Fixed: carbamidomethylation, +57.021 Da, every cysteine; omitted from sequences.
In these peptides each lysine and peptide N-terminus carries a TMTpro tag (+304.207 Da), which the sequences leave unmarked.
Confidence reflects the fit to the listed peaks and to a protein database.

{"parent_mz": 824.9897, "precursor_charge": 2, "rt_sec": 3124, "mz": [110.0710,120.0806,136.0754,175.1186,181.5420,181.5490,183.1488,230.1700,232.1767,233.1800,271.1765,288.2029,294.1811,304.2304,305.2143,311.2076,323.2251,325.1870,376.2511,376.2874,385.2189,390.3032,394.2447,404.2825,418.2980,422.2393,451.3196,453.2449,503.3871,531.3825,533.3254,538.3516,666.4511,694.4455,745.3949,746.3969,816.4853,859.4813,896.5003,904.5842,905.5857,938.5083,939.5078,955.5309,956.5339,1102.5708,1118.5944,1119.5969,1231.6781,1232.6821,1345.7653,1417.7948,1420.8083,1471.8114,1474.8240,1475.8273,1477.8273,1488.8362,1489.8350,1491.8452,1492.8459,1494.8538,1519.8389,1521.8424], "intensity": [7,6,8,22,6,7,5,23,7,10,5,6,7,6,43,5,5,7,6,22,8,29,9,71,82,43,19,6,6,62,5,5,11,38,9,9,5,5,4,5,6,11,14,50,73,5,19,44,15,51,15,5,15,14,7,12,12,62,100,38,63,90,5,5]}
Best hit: LLYPLGGQTNLR
Confidence: 99%
Modifications: only the fixed ones | Molecular formula: C69[13C]7H126N18[15N]2O20 | Calculated mass: 1647.9633 Da | Intensity explained: 32% | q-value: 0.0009
Assigned peaks: y1 175.1186, y2 288.2029, y7 745.3949, y9 955.5309, y10 1118.5944, y11 1231.6781, b1 418.2980, b2 531.3825, b3 694.4455, b5 904.5842, y2-NH3 271.1765, y3-NH3 385.2189, y9-NH3 938.5083, a1 390.3032, a2 503.3871, a3 666.4511, int. PLGG 325.1870, int. PLGGQ 453.2449, imm(Y) 136.0754, cleaved tag 305.2143

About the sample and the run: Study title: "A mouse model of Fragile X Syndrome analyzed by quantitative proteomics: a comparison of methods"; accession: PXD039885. Taxon: Mus musculus. Sample conditions: material: cerebellum; tmt mix: wild type and Fmr1 knockout. The peptides come from proteins digested with trypsin. Acquisition: HCD on Orbitrap Eclipse.